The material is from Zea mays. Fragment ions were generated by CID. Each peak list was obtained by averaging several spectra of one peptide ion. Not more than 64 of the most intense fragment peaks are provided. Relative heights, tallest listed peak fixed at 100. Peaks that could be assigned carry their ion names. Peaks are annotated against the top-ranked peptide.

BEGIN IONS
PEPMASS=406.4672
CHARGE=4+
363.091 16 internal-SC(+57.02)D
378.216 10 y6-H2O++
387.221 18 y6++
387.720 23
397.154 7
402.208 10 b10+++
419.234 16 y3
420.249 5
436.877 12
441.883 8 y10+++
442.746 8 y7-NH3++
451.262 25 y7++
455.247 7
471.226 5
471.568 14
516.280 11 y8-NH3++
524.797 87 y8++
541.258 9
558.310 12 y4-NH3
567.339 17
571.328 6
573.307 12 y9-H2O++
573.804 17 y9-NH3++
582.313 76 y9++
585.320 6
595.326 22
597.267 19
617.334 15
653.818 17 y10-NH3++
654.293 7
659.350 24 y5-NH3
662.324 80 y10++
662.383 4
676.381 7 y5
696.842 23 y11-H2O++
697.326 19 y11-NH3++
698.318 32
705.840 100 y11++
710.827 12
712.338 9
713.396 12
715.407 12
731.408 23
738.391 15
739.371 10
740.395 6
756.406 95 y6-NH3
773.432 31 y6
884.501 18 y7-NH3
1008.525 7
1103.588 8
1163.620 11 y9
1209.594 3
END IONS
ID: VLSC(+57.02)DFKPTRPFR, 99%
PTMs: carbamidomethylation on C4
Chemical formula: C73H115N21O19S
Explained intensity: 70%
Bond coverage: 8 of 12
Residues whose order the peaks leave open: V1-L2, T9-R10, P11-R13